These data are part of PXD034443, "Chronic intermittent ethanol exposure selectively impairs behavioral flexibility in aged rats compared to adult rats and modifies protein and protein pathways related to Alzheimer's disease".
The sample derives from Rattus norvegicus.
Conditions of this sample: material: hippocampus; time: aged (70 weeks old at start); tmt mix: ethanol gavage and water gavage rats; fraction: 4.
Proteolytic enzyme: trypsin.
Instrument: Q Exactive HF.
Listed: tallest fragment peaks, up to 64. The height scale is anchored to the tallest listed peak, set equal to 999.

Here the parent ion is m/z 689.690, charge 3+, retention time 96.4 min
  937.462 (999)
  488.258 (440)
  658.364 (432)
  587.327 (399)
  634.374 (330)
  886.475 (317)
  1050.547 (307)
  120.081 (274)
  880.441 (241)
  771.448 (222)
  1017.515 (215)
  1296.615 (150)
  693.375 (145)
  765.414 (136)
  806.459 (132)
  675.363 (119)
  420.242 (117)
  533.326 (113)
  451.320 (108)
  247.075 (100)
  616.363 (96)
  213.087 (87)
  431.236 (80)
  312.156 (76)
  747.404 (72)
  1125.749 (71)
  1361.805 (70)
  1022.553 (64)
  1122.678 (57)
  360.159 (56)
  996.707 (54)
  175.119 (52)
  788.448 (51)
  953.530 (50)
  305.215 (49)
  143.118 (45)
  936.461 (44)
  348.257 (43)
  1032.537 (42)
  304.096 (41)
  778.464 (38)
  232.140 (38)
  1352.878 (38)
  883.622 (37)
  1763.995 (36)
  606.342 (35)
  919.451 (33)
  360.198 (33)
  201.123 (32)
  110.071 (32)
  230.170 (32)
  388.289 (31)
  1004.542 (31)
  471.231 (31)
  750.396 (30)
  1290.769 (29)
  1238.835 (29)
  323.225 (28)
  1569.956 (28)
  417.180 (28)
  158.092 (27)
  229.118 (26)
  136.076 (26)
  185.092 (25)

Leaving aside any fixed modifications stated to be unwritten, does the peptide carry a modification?
Yes, the peptide is modified: a TMTpro tag on the N-terminus.

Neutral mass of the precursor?
2066.048 Da, from (m/z − 1.00728) × 3.

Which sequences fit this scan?
[+304.2071]-DLTMDGLMDLAVGAQGR - 99%

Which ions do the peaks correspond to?
158.092,y1-NH3
175.119,y1
201.123,internal DL-CO
229.118,internal DL
232.140,y2
247.075,internal MD
304.096,internal MDG
305.215,whole tag
360.159,internal LMD
360.198,y3
417.180,internal MDGL
420.242,b1
431.236,y4
471.231,y5-NH3
488.258,y5
533.326,b2
587.327,y6
616.363,b3-H2O
634.374,b3
658.364,y7
747.404,b4-H2O
765.414,b4
771.448,y8
880.441,b5
886.475,y9
919.451,b6-H2O
937.462,b6
1017.515,y10
1022.553,a7
1032.537,b7-H2O
1050.547,b7
1296.615,b9

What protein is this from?
Integrin subunit alpha D (Itgam, A0A0G2K4L8), residues 593 to 609; the same sequence is also encoded elsewhere (other genes: 1).

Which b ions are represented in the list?
b1, b2, b3, b4, b5, b6, b7 and b9.

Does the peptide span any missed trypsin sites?
Missed cleavages: none.